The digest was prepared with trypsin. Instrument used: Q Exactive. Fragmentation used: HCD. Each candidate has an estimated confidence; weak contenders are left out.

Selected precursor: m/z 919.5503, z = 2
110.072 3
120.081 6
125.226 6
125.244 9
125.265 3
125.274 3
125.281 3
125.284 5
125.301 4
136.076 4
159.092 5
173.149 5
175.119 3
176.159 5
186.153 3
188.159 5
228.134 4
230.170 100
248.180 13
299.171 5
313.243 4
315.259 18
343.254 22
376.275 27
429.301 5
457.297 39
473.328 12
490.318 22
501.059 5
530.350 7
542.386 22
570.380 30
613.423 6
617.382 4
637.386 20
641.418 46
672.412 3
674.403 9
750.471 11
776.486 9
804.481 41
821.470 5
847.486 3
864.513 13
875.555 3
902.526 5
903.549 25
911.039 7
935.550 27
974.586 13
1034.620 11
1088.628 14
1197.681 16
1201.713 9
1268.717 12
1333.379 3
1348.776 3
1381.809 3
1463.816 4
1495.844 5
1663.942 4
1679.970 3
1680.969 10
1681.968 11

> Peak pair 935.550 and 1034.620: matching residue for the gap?
The observed gap, 99.070, agrees with the residue mass of valine (V), 99.068.

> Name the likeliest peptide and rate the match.
1) (tmt)-LNLAYVANLFNK(tmt) (confident, 99%)

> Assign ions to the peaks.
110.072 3 ?
120.081 6 F immonium
125.226 6 ?
125.244 9 ?
125.265 3 ?
125.274 3 ?
125.281 3 ?
125.284 5 ?
125.301 4 ?
136.076 4 Y immonium
159.092 5 ?
173.149 5 ?
175.119 3 ?
176.159 5 ?
186.153 3 ?
188.159 5 ?
228.134 4 NL internal
230.170 100 whole tag
248.180 13 ?
299.171 5 NLA internal
313.243 4 ?
315.259 18 a1
343.254 22 b1
376.275 27 y1
429.301 5 a2
457.297 39 b2
473.328 12 ?
490.318 22 y2
501.059 5 ?
530.350 7 ?
542.386 22 a3
570.380 30 b3
613.423 6 a4
617.382 4 ?
637.386 20 y3
641.418 46 b4
672.412 3 ?
674.403 9 ?
750.471 11 y4
776.486 9 a5
804.481 41 b5
821.470 5 ?
847.486 3 y5-NH3
864.513 13 y5
875.555 3 a6
902.526 5 ?
903.549 25 b6
911.039 7 precursor-NH3++
935.550 27 y6
974.586 13 b7
1034.620 11 y7
1088.628 14 b8
1197.681 16 y8
1201.713 9 b9
1268.717 12 y9
1333.379 3 ?
1348.776 3 b10
1381.809 3 y10
1463.816 4 ?
1495.844 5 y11
1663.942 4 ?
1679.970 3 ?
1680.969 10 ?
1681.968 11 ?

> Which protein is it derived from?
Lymphocyte cytosolic protein 1 (L-plastin) (A0A8C5C2T4), residues 385 to 396; the same sequence is also encoded elsewhere (other genes: 4).

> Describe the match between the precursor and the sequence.
Computed m/z 919.5507, giving -0.4 ppm error.

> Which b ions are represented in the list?
b1, b2, b3, b4, b5, b6, b7, b8, b9 and b10.